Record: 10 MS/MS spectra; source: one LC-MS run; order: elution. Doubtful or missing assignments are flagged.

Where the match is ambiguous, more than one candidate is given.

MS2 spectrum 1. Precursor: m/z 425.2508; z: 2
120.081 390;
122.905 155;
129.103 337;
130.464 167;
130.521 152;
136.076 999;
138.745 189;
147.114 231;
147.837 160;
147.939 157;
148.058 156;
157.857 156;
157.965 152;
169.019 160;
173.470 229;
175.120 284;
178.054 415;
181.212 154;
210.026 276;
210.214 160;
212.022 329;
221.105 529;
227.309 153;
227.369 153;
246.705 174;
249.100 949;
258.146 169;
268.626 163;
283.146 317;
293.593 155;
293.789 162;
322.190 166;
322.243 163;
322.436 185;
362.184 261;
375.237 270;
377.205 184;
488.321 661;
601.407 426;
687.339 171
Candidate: unassigned

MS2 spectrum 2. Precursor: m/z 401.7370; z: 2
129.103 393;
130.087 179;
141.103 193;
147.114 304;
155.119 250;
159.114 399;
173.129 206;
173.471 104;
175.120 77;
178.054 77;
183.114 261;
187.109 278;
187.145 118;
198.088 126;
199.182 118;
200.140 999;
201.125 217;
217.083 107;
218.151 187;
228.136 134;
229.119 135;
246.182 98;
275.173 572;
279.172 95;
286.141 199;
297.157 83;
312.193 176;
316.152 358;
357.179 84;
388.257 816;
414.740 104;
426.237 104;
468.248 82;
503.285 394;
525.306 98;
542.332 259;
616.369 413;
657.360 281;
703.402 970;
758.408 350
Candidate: unassigned

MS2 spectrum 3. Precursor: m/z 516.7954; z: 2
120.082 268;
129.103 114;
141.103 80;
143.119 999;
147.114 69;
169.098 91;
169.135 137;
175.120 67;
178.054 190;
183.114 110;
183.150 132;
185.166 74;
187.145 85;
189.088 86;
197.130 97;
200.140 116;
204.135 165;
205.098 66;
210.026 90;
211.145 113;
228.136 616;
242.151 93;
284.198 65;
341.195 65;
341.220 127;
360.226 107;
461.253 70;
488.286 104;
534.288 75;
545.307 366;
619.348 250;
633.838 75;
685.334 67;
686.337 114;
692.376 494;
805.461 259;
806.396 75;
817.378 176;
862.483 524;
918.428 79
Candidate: unidentified

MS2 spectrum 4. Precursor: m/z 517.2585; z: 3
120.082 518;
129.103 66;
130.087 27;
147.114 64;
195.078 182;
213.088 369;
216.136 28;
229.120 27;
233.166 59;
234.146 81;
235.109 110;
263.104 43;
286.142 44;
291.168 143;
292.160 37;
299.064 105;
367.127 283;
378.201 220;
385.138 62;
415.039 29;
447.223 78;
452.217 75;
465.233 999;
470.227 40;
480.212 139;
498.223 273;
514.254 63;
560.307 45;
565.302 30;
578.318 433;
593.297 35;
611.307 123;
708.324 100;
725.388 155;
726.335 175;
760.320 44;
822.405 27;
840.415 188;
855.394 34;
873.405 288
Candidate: none found

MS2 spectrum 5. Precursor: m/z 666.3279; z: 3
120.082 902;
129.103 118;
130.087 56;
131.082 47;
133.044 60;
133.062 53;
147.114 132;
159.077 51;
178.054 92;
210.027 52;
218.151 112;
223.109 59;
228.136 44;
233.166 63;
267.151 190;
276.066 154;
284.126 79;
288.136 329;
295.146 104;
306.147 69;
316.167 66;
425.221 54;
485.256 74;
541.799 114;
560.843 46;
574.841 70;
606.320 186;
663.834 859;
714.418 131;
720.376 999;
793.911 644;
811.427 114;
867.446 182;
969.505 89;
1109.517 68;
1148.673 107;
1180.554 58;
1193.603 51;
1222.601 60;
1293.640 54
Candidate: not identified

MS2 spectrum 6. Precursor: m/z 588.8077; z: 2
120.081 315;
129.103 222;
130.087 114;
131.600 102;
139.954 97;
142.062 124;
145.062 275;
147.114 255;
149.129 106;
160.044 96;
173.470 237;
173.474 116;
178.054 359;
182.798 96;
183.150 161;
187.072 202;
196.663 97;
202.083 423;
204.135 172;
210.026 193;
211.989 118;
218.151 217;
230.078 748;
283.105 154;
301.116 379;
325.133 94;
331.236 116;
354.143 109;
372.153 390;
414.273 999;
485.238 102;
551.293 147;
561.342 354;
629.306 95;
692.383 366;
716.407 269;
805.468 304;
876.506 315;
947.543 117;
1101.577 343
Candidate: unassigned

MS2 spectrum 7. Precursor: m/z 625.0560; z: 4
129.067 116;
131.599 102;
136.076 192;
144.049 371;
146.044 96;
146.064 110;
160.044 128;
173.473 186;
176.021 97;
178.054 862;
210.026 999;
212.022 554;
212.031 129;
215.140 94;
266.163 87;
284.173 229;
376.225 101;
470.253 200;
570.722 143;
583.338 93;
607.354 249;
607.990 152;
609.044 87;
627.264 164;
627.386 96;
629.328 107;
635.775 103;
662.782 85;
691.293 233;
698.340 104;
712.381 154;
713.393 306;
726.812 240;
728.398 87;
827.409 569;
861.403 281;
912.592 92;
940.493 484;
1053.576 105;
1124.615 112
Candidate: unknown

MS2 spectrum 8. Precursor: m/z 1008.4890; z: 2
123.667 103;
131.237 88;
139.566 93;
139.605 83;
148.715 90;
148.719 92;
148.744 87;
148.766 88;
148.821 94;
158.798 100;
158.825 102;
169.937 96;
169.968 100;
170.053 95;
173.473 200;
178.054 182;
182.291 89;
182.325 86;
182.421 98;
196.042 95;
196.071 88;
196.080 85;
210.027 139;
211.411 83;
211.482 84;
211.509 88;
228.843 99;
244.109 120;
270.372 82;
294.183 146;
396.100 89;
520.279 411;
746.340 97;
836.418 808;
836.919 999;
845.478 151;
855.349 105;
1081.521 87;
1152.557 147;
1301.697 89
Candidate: unidentified

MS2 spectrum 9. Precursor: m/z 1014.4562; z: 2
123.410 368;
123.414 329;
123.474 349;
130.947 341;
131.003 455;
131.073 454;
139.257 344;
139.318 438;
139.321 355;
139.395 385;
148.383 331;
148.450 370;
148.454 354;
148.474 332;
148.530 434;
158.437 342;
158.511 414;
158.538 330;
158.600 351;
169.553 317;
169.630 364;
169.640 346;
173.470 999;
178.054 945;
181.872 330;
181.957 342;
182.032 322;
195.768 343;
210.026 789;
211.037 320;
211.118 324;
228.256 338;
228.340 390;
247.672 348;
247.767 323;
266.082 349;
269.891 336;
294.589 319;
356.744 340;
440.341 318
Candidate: not identified

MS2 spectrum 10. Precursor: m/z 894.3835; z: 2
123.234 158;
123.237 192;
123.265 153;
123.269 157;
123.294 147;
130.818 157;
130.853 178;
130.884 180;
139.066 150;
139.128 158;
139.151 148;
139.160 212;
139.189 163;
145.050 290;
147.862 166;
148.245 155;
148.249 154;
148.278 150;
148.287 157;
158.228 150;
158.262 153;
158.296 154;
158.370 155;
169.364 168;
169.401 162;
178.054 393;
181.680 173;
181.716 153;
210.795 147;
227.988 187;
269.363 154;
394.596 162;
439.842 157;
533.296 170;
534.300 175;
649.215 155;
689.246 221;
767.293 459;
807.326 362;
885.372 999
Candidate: unknown

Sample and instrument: The biological material was derived from Candidatus Kuenenia stuttgartensis. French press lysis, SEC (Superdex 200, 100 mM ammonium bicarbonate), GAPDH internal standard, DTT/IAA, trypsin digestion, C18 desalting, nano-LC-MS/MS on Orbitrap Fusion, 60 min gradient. Experimental condition: run type: fraction series; strain: CSTR1; material: cell extract; extract: size exclusion fraction F18 (0.5 mL); fraction: F18. Protease: trypsin. Fragmentation by HCD; spectra measured on Orbitrap Fusion.